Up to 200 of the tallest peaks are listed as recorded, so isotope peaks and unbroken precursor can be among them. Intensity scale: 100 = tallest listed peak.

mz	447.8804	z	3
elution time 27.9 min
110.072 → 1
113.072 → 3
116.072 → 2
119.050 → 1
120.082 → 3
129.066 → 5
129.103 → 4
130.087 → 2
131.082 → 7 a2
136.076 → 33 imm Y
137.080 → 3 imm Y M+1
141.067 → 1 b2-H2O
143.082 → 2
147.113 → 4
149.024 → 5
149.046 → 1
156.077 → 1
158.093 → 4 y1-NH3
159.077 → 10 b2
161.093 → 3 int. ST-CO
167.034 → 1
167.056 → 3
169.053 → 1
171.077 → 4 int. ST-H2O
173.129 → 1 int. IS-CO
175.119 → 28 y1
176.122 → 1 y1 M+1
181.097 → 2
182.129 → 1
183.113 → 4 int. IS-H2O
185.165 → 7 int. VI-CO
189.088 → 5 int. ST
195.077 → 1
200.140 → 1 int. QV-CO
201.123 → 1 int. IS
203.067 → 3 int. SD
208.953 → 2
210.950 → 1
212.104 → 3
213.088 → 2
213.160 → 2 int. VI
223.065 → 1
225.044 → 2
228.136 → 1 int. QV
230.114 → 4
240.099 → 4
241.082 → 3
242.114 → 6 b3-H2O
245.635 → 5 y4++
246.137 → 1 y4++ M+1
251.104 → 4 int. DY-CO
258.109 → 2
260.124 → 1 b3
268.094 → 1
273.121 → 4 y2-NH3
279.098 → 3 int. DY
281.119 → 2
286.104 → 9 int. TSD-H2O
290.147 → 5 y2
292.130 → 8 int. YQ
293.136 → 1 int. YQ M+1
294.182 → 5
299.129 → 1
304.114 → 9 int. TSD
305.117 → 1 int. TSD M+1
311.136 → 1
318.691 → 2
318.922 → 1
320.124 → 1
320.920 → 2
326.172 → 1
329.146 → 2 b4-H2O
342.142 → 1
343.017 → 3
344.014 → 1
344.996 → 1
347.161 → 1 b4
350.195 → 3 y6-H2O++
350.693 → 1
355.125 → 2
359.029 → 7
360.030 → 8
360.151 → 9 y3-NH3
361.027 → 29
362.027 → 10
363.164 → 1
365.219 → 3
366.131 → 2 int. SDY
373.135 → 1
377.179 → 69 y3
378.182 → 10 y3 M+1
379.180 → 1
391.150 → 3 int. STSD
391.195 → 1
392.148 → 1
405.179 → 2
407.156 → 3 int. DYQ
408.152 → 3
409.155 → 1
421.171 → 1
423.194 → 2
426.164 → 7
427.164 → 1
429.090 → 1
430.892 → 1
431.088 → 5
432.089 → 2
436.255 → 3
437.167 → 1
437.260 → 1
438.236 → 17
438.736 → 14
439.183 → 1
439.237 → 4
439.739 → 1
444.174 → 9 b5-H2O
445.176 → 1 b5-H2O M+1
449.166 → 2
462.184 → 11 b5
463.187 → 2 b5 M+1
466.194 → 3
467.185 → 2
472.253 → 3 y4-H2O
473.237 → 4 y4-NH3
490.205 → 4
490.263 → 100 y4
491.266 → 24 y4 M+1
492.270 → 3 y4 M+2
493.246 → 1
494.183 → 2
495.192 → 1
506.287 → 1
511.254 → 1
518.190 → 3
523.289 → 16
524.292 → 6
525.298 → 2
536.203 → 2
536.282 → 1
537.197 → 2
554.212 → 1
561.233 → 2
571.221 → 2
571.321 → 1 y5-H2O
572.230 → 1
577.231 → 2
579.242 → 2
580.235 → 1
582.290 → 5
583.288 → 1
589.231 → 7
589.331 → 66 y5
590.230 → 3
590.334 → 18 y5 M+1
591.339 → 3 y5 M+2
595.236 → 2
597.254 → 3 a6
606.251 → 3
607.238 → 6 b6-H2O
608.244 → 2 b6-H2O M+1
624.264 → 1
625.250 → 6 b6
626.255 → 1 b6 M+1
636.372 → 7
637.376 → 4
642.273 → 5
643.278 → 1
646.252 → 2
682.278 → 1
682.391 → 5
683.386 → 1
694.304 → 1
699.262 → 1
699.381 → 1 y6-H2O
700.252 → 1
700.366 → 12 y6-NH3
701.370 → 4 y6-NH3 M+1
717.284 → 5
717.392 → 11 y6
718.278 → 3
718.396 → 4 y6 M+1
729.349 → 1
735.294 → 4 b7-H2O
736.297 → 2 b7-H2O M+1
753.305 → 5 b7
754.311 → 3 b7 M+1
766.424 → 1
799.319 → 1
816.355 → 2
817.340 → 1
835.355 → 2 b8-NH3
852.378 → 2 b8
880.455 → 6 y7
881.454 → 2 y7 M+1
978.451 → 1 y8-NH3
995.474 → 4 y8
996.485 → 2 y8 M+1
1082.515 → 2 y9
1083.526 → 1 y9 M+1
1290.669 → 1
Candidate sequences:
  ASTSDYQVISDR, near certain
Monoisotopic mass: 1340.6208 Da
Error: -1.1 ppm
Matched intensity: 64%
Bond coverage: 10 of 11
Neutral mass: 1340.619 Da
Stretches of unproven order: A1-S2

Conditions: In terms of species, the sample is from Homo sapiens. Cleaved with trypsin. Fragmented by HCD.